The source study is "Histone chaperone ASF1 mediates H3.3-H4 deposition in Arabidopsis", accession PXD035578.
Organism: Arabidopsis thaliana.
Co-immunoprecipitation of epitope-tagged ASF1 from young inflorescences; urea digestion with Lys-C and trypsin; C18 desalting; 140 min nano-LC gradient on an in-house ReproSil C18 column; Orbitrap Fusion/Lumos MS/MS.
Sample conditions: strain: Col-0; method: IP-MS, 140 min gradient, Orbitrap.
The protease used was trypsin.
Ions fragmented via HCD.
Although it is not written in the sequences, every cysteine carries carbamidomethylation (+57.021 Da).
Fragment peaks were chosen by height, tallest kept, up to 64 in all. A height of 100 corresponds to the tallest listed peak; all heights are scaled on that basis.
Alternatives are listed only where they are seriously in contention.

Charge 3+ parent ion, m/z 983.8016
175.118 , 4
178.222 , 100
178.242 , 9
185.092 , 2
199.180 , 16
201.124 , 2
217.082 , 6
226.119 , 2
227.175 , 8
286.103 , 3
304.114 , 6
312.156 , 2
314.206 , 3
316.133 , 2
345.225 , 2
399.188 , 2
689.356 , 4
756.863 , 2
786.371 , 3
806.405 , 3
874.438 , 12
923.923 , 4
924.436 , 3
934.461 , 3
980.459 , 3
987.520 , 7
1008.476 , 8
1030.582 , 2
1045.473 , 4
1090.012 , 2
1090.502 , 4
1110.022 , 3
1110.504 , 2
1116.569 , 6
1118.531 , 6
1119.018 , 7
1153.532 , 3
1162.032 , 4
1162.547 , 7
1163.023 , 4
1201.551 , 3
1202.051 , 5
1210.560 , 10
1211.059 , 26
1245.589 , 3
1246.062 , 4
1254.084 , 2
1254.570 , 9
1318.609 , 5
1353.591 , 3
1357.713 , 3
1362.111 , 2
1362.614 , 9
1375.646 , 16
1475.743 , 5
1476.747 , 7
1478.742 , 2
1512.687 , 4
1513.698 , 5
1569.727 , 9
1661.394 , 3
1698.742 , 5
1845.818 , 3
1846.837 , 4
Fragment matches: 175.12: y1 | 345.23: y3 | 689.36: y6 | 874.44: y8 | 987.52: y9 | 1116.57: y10 | 1318.61: y12 | 1375.65: y13 | 1512.69: y14 | 756.86: y14 2+ | 1569.73: y15 | 1698.74: y16 | 1845.82: y17 | 1008.48: y19 2+ | 1090.01: y20 2+ | 1118.53: y21 2+ | 1162.03: y22 2+ | 1210.56: y23 2+ | 1254.08: y24 2+ | 1362.11: y26 2+ | 227.18: b2 | 314.21: b3 | 934.46: b9 | 1110.02: y21-NH3 2+ | 1153.53: y22-NH3 2+ | 1201.55: y23-H2O 2+ | 1202.05: y23-NH3 2+ | 1353.59: y26-NH3 2+ | 199.18: a2 | 286.10: int(SES-H2O) | 304.11: int(SES) | 1211.06: y23 2+ isotope | 1513.70: y14 isotope | 1846.84: y17 isotope
Proposed sequence: LLSESPSGYGLFEGHGSDEIGQNTEAVR (confidence 0.99)
Modified residues: none; Precursor error: +1.4 ppm; Explained intensity: 48%; Backbone bonds with an ion: 20 of 27; Order not fixed by the main ion series: G10-L11, S17-D18, G21-Q22, N23-E25, A26-V27